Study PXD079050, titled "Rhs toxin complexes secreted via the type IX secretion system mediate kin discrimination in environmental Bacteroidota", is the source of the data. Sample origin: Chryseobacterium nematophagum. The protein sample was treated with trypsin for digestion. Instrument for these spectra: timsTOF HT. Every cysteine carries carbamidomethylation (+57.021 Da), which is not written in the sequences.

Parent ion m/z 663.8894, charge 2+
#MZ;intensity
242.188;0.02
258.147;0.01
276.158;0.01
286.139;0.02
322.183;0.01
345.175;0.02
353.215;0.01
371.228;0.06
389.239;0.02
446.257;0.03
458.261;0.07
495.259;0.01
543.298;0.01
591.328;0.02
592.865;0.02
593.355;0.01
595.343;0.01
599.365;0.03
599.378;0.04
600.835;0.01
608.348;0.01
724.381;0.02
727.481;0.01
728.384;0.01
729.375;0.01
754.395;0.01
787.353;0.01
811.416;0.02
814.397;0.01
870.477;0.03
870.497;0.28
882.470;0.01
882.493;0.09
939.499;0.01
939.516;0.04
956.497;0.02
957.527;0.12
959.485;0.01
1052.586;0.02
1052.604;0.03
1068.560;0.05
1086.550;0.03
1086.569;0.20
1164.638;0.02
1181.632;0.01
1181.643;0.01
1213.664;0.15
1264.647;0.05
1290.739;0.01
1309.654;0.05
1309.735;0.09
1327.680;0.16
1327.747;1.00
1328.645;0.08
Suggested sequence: unknown
Precursor neutral mass: 1325.764 Da